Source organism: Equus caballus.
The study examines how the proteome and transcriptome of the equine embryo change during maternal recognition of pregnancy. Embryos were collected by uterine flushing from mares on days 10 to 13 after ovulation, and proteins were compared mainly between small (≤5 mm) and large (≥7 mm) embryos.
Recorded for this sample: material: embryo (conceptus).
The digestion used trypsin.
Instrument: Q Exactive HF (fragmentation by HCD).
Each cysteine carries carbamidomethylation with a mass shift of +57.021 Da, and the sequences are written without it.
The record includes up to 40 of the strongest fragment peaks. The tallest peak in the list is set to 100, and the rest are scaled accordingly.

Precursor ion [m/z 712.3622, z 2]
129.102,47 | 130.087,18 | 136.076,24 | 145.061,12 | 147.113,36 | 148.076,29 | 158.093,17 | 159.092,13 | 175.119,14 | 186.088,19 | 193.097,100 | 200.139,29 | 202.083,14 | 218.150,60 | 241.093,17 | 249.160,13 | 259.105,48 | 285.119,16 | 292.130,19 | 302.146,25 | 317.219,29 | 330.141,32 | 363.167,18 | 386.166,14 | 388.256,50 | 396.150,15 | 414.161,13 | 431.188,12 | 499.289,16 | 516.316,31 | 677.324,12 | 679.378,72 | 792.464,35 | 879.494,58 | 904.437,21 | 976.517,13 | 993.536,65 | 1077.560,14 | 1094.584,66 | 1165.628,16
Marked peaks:
y1 147.113
y2 218.150
y3 317.219
y4 388.256
y5 516.316
y6 679.378
y7 792.464
y8 879.494
y9 993.536
y10 1094.584
y11 1165.628
b2 145.061
b3 259.105
b4 330.141
b5 431.188
y1-H2O 129.102
y1-NH3 130.087
y2-H2O 200.139
y5-NH3 499.289
y9-NH3 976.517
y10-NH3 1077.560
b3-H2O 241.093
b5-NH3 414.161
a4 302.146
int NA-CO 158.093
int NA 186.088
int SN 202.083
int YQ 292.130
int YQA 363.167
imm Y 136.076
Candidate: GSNATNSLYQAVAK (very high, 99%)
Modifications: none; Formula: C60H98N18O22; Monoisotopic mass: 1422.7103 Da; Mass error: -0.3 ppm; Explained intensity: 79%; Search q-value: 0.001